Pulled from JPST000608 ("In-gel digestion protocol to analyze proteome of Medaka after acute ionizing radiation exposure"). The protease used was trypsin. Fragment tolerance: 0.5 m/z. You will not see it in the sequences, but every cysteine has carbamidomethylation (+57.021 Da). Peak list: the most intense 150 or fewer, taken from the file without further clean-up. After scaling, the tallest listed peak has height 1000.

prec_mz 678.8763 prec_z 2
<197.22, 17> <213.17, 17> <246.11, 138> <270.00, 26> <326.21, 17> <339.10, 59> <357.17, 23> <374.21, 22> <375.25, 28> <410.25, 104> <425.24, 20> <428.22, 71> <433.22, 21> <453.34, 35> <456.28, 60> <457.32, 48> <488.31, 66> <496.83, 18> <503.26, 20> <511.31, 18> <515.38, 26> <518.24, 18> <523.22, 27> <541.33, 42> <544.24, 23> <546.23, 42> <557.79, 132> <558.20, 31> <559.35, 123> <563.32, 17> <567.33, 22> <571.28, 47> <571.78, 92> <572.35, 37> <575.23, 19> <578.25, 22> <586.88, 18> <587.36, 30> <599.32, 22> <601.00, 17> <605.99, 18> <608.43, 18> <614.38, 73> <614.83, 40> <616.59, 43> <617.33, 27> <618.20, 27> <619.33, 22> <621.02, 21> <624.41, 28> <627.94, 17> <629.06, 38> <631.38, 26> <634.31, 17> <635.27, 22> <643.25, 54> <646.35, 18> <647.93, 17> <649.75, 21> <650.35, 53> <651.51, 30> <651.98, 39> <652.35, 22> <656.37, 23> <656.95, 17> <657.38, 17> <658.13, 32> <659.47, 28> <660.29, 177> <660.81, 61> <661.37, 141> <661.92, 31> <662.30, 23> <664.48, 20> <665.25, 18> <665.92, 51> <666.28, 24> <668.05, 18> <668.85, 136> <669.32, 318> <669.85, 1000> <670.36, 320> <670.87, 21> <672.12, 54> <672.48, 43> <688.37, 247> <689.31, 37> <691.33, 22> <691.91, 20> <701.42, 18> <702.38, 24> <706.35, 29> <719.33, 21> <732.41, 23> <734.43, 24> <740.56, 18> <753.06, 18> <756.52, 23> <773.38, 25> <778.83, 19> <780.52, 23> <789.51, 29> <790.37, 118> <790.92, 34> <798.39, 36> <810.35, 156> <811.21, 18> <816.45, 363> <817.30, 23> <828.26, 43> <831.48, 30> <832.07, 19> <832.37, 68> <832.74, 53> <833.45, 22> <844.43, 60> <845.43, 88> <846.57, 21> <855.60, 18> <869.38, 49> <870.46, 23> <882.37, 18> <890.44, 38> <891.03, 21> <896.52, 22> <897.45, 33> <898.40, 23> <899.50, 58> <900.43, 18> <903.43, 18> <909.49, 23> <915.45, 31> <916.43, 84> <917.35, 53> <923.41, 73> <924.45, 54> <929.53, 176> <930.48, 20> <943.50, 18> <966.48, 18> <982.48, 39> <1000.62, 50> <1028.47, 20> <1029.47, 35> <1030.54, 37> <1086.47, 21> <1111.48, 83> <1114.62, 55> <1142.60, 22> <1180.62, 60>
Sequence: EINALKEALEAR [0.99]
Chemical formula: C58H101N17O20
Calculated monoisotopic mass: 1355.7409 Da
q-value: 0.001
Measured neutral mass: 1355.738 Da
Assigned peaks: 246.11 (y2) | 375.25 (y3) | 488.31 (y4) | 559.35 (y5) | 688.37 (y6) | 816.45 (y7) | 929.53 (y8) | 1000.62 (y9) | 1114.62 (y10) | 557.79 (y10 2+) | 428.22 (b4) | 669.32 (b6) | 869.38 (b8) | 1111.48 (b10) | 339.10 (b3-H2O) | 410.25 (b4-H2O) | 523.22 (b5-H2O) | 780.52 (b7-H2O) | 669.85 (parent-H2O 2+) | 689.31 (y6 isotope) | 817.30 (y7 isotope) | 870.46 (b8 isotope) | 930.48 (y8 isotope)